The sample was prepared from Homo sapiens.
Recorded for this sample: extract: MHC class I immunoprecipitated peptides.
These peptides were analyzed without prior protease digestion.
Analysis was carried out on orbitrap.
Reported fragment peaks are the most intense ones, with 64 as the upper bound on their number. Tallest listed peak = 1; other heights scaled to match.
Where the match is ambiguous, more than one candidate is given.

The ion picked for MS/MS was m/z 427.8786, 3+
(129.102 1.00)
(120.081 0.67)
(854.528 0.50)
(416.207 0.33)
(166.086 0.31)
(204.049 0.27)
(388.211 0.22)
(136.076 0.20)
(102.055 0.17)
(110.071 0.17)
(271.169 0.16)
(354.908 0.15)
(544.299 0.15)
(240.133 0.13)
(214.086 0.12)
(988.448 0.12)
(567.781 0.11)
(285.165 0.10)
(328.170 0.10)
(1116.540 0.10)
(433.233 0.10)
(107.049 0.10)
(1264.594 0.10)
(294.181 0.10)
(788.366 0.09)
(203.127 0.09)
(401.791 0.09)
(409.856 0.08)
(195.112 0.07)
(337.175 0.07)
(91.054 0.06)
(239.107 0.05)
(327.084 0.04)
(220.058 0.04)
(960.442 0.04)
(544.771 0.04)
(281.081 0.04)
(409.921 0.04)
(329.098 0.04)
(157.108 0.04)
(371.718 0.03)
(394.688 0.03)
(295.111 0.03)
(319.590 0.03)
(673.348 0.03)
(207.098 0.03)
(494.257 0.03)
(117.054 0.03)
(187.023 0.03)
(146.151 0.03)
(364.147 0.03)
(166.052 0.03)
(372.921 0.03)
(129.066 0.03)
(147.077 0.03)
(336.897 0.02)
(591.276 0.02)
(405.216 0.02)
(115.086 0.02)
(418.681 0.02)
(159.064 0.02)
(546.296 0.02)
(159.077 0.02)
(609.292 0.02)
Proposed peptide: RQMKEDAEKF [high]
Chemical formula: C54H88N16O18S
Calculated mass: 1280.6183 Da
Cleavages seen: 7 of 9
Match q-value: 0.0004
Precursor neutral mass: 1280.614 Da
Identified fragments:
E immonium	102.055
F immonium	120.081
y1+	166.086
b2+	285.165
y2+	294.181
b5-H2O++	328.170
b5++	337.175
a3+	388.211
b6++	394.688
y3-H2O+	405.216
b3+	416.207
y4+	494.257
b4+	544.299
y5-H2O+	591.276
y5+	609.292
b5+	673.348
b6+	788.366
b8+	988.448
b9+	1116.540